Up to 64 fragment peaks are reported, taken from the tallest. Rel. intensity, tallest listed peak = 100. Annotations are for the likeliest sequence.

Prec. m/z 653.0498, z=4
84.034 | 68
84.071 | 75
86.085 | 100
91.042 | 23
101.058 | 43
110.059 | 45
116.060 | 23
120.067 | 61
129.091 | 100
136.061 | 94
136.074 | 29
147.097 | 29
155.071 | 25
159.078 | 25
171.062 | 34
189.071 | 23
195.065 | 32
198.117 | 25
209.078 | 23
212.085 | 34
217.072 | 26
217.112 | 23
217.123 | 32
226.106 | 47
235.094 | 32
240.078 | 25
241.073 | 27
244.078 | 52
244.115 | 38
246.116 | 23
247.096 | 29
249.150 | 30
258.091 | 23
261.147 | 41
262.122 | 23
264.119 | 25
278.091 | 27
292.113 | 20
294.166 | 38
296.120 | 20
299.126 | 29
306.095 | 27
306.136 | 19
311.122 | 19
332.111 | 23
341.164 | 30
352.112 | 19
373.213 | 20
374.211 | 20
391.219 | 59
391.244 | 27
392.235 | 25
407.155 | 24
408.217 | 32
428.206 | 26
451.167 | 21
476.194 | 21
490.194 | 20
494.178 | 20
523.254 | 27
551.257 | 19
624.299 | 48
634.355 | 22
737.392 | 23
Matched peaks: {"408.217": "y3 +FNK", "523.254": "y4 +D", "624.299": "y5 +T", "737.392": "y6 +L", "428.206": "b5-H2O", "136.074": "Y immonium"}
Leading candidate: STVSAFSDQYQQETGDQLTDFNK (weak)

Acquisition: The sample was sourced from Bacillus subtilis. Recorded for this sample: extract: phosphopeptide enrichment. Enzyme: trypsin. Acquired on TripleTOF 5600.